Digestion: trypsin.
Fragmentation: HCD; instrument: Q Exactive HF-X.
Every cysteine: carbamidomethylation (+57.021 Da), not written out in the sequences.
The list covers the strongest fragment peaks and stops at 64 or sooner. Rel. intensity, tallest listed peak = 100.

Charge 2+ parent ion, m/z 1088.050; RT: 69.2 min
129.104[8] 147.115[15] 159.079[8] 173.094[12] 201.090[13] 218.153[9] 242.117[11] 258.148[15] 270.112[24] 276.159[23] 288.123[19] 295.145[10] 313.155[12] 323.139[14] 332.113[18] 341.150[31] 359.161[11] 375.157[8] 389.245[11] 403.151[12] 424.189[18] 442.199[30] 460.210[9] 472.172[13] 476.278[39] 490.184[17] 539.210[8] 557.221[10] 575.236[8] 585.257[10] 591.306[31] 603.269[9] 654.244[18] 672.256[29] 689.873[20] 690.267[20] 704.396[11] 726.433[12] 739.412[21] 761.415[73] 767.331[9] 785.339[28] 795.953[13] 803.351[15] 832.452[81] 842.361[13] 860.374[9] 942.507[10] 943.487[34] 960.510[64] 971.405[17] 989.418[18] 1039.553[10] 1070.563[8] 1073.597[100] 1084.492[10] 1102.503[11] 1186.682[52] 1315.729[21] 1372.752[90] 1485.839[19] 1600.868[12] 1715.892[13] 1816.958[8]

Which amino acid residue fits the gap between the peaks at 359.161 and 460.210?
That is a gap of 101.049, so it matches threonine (T) (residue mass 101.048).

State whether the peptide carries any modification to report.
The answer is no.

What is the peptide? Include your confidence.
EASATDDLGEILQAGLDSIEK (confident, 99%)

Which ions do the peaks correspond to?
y1-H2O = 129.104, y1 = 147.115, int(AS) = 159.079, a2 = 173.094, b2 = 201.090, y2-H2O = 258.148, b3-H2O = 270.112, y2 = 276.159, b3 = 288.123, int(TDD) = 332.113, b4-H2O = 341.150, b4 = 359.161, int(SATD) = 375.157, y3 = 389.245, int(ATDD) = 403.151, b5-H2O = 442.199, b5 = 460.210, y4 = 476.278, b6 = 575.236, y5 = 591.306, b7-H2O = 672.256, b7 = 690.267, y6 = 704.396, y7 = 761.415, b8-H2O = 785.339, b8 = 803.351, y8 = 832.452, b9-H2O = 842.361, b9 = 860.374, y9-H2O = 942.507, y9-NH3 = 943.487, y9 = 960.510, b10-H2O = 971.405, b10 = 989.418, y10 = 1073.597, b11-H2O = 1084.492, b11 = 1102.503, y11 = 1186.682, y12 = 1315.729, y13 = 1372.752, y14 = 1485.839, y15 = 1600.868, y16 = 1715.892